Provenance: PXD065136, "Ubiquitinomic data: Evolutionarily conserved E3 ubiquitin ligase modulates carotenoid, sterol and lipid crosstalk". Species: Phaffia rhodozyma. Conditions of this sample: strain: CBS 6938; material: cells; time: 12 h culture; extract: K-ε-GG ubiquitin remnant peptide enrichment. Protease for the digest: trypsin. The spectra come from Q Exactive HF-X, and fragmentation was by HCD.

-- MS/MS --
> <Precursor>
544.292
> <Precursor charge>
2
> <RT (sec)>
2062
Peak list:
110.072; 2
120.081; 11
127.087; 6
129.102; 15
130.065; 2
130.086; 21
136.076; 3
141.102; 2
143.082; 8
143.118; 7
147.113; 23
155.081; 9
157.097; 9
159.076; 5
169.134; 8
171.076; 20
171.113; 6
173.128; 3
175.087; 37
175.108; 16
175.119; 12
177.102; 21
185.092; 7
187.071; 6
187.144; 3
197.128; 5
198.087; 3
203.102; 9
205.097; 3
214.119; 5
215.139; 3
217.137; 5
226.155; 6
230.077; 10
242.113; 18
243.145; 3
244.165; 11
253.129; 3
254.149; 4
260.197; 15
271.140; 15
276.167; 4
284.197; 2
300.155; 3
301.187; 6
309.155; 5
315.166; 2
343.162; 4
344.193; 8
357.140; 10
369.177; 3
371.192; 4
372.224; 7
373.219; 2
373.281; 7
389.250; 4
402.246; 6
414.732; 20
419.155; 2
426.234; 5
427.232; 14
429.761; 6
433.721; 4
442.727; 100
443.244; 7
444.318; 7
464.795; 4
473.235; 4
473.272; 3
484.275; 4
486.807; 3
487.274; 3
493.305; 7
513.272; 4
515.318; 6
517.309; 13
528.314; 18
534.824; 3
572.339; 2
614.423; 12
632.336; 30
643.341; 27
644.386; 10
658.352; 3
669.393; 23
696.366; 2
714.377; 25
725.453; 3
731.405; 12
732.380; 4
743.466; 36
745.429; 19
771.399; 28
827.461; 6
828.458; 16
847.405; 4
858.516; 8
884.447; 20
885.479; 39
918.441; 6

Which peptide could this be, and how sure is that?
TTGPVDQLTR (almost certain, 99%)

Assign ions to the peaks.
* 175.108 = a2
* 175.119 = y1
* 185.092 = b2-H2O
* 203.102 = b2
* 242.113 = b3-H2O
* 254.149 = int GPV
* 276.167 = y2
* 343.162 = int VDQ
* 369.177 = int GPVD
* 372.224 = y3-NH3
* 389.250 = y3
* 414.732 = y7++
* 443.244 = y8++
* 517.309 = y4
* 632.336 = y5
* 714.377 = y6-NH3
* 731.405 = y6
* 828.458 = y7
* 885.479 = y8

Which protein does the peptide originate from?
DNA-directed RNA polymerase subunit beta (A0A0F7SEW2), residues 1058 to 1067.

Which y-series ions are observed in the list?
y1, y2, y3, y4, y5, y6, y7 and y8.